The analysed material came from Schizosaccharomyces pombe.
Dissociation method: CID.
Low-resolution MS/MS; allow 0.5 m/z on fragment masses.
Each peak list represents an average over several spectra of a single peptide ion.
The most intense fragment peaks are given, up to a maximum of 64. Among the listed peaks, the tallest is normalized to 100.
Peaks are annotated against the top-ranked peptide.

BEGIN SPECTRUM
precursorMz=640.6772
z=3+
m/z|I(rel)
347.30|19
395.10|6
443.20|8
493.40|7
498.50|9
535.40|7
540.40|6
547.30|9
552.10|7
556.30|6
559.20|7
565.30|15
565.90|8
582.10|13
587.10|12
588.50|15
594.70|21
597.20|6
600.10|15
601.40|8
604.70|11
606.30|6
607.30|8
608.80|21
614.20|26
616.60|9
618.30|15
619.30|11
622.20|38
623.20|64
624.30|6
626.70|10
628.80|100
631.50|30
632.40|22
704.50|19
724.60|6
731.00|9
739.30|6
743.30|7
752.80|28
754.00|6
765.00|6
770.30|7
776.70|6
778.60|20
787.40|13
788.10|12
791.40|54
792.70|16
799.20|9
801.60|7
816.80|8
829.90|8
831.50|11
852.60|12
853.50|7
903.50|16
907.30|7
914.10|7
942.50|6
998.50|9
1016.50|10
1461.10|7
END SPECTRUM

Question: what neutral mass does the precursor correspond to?
1919.010 Da, obtained as 3 × (m/z − 1.00728).

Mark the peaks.
y3+ = 347.30, b9-H2O++ or y4-NH3+ = 443.20, b11-H2O++ = 556.30, b11++ = 565.30, y11++ = 588.50, b12-H2O++ = 600.10, b12++ = 608.80, b6-H2O+ = 614.20, y6+ = 704.50, b14++ = 731.00, y14++ = 752.80, b15-H2O++ = 778.60, b15++ = 787.40, y7+ = 791.40, y16++ = 852.60, b9+ = 903.50, b10-H2O+ = 998.50, b10+ = 1016.50

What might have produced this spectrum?
- DTTVSQIASILSEDLSLK (prob. 99%)

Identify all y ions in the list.
y3, y6, y7, y11, y14 and y16.

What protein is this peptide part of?
Cell division control protein 7 (cdc7, P41892), residues 538 to 555.

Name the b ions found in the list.
b9, b10, b11, b12, b14 and b15.